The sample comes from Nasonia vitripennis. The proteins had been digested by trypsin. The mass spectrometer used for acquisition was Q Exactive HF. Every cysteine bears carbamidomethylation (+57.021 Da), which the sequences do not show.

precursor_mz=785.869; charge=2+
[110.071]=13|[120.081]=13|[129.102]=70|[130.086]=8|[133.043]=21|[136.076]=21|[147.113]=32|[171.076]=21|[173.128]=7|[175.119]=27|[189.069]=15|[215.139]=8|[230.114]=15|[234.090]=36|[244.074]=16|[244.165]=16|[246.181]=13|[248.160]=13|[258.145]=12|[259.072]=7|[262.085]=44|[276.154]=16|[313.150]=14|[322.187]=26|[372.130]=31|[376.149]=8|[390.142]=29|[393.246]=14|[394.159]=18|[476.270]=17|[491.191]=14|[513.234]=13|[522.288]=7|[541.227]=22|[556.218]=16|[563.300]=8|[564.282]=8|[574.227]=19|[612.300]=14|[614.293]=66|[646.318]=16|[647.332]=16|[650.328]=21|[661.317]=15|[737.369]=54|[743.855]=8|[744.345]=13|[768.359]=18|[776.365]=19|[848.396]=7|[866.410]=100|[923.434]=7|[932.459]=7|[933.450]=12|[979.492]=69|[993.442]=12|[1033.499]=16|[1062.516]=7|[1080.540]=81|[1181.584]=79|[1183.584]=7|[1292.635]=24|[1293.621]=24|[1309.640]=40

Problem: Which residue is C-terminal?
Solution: Lysine, i.e. K.

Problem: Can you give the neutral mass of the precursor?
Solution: 1569.723 Da, where the mass equals 2 times (m/z − 1.00728).

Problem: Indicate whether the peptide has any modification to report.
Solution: None.

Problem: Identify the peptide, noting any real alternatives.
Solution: CTQTTIESSSSLEK
Estimated probability: 99%

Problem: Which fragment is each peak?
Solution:
147.113 → y1
276.154 → y2
476.270 → y4
563.300 → y5
650.328 → y6
737.369 → y7
866.410 → y8
979.492 → y9
1080.540 → y10
1181.584 → y11
1309.640 → y12
262.085 → b2
390.142 → b3
491.191 → b4
129.102 → y1-H2O
130.086 → y1-NH3
258.145 → y2-H2O
848.396 → y8-H2O
1062.516 → y10-H2O
646.318 → y12-H2O²⁺
244.074 → b2-H2O
372.130 → b3-H2O
574.227 → b5-H2O
133.043 → a1
234.090 → a2
215.139 → TI internal
230.114 → TQ internal